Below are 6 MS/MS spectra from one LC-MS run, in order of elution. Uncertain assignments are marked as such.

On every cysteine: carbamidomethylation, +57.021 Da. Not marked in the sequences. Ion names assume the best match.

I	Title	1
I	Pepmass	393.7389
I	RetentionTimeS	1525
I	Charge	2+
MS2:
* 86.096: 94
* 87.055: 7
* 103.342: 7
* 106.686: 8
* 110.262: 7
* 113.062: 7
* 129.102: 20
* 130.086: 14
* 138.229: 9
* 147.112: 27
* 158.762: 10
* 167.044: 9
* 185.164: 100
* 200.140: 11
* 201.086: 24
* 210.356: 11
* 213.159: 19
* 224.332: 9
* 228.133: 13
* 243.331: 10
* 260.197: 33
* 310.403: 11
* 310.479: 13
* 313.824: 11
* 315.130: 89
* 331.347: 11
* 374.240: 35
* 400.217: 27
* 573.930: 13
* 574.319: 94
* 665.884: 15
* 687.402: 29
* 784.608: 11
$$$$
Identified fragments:
* 86.096 = imm L/I
* 87.055 = imm N
* 129.102 = y1-H2O
* 130.086 = y1-NH3
* 147.112 = y1
* 185.164 = a2
* 200.140 = internal NL-CO
* 201.086 = internal AE
* 213.159 = b2
* 228.133 = internal NL
* 260.197 = y2
* 315.130 = internal AEN
* 374.240 = y3
* 574.319 = y5
* 687.402 = y6
Match: VLAENLK (0.90)
Precursor error: -1.8 ppm
From protein: Large ribosomal subunit protein bL9 (rplI, A5FE75)
Observed mass: 785.463 Da
Stretches of unproven order: A3-E4

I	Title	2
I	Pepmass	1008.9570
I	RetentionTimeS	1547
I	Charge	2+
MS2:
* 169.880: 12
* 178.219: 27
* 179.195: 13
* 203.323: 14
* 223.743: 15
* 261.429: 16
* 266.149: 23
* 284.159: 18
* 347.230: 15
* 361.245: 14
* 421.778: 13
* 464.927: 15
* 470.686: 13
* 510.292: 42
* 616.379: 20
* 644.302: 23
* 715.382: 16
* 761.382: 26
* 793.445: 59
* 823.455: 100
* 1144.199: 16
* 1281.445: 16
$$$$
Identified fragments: none made
Match: unassigned
Observed mass: 2015.899 Da

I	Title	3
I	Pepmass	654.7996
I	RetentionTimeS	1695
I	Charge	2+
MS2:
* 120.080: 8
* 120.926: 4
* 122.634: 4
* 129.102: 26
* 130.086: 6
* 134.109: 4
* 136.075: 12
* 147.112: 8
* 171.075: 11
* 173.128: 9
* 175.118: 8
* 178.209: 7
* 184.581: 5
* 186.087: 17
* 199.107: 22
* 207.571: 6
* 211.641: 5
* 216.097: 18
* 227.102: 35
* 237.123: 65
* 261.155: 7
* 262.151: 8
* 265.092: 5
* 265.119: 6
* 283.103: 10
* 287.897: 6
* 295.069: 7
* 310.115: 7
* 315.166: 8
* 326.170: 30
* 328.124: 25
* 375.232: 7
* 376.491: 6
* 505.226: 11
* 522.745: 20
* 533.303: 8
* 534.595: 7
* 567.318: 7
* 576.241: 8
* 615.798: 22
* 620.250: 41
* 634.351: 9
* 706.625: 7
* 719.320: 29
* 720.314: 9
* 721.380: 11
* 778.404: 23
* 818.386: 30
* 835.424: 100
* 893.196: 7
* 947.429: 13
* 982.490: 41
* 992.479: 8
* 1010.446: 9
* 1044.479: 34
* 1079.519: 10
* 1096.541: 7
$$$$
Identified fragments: none made
Match: not identified
Observed mass: 1307.585 Da

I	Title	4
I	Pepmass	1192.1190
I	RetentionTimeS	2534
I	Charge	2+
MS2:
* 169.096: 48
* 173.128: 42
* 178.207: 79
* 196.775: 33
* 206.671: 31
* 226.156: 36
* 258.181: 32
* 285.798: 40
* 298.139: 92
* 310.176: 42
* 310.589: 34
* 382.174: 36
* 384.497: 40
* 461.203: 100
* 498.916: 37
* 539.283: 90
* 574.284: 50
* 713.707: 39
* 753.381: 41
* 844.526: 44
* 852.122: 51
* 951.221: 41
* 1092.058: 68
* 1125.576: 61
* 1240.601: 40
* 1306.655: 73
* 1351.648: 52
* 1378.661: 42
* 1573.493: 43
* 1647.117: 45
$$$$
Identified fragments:
* 173.128 = a2
* 298.139 = internal PAE
* 310.176 = y2
* 461.203 = internal PAEY
* 539.283 = y4
* 574.284 = internal PAEYI
* 753.381 = y6
* 1092.058 = y19²⁺
* 1125.576 = y10
* 1240.601 = y11
* 1351.648 = y12-NH3
Match: TVPAEYILKQDLTSADVTQYK (0.90)
Precursor error: -3.5 ppm
From protein: GldN (gldN, A5FIT1)
Observed mass: 2382.223 Da
Stretches of unproven order: T1-V2, P3-Q10, L12-A15, D16-V17, T18-Q19, Y20-K21

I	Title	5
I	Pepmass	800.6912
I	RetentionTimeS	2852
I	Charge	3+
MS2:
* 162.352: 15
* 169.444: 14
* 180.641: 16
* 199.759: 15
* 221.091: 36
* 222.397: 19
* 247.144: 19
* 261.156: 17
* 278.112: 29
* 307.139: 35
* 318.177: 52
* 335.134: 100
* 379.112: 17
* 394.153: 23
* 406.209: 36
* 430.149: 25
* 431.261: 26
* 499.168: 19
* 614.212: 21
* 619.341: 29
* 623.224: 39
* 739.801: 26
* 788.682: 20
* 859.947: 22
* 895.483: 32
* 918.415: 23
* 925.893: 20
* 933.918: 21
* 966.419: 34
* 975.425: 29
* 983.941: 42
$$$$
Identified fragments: none made
Match: unassigned
Observed mass: 2399.052 Da

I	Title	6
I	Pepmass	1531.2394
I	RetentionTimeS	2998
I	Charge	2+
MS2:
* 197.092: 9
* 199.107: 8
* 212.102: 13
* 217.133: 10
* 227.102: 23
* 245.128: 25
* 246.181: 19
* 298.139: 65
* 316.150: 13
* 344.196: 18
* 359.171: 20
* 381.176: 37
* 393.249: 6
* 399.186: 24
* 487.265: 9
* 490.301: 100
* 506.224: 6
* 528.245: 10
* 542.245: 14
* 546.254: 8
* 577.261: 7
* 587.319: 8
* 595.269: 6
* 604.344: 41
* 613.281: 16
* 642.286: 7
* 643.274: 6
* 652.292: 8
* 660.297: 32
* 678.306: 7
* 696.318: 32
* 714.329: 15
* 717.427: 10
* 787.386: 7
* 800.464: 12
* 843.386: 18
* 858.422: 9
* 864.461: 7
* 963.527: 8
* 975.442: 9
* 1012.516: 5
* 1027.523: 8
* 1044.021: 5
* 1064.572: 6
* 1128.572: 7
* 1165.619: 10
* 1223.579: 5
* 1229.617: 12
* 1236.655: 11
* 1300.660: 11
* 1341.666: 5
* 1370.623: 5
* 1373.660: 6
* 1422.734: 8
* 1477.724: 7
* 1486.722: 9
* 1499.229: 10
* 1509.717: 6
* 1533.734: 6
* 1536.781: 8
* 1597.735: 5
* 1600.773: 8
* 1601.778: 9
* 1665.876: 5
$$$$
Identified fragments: none made
Match: no peptide assigned
Observed mass: 3060.464 Da

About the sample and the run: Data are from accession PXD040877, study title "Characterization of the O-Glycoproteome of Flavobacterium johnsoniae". Organism: Flavobacterium johnsoniae UW101. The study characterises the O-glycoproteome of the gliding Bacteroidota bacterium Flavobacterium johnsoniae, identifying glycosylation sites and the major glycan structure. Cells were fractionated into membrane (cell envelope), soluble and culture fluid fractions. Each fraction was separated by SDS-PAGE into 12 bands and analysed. The sample: strain: UW101; extract: SDS-PAGE gel bands, trypsin digest. Cleaved with trypsin. Instrument of acquisition: Orbitrap Fusion Lumos.